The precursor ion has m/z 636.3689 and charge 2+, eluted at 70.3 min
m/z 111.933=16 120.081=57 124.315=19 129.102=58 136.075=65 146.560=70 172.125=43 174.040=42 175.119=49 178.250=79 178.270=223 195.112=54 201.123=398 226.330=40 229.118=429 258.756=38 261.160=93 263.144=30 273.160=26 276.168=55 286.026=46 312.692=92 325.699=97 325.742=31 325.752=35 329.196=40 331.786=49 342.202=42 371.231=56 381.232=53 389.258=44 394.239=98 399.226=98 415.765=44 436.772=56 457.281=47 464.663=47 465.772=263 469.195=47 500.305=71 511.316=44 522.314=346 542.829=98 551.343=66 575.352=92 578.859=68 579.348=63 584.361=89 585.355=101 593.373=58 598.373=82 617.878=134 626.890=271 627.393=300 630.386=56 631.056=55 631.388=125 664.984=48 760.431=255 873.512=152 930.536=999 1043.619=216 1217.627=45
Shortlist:
1. DLIGLENKITR (confident)
Mods: none
Elemental formula: C55H98N16O18
Monoisotopic mass: 1270.7245 Da
Bond coverage: 8 of 10
Protein: E1A-binding protein p400 (EP400, Q96L91)
Taxon: Homo sapiens
Residues whose order the peaks leave open: N7-I9
Peak labels: 175.119 is y1, 276.168 is y2, 631.388 is y5, 760.431 is y6, 873.512 is y7, 930.536 is y8, 465.772 is y8++, 1043.619 is y9, 522.314 is y9++, 578.859 is y10++, 229.118 is b2, 342.202 is b3, 399.226 is b4, 201.123 is a2, 371.231 is a4

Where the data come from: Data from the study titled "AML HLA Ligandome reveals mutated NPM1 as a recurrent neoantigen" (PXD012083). The specimen is from Homo sapiens. Recorded for this sample: clinical group: acute myeloid leukemia; extract: HLA-bound peptides (immunoprecipitation). No protease was added before measurement. Fragmentation method: HCD.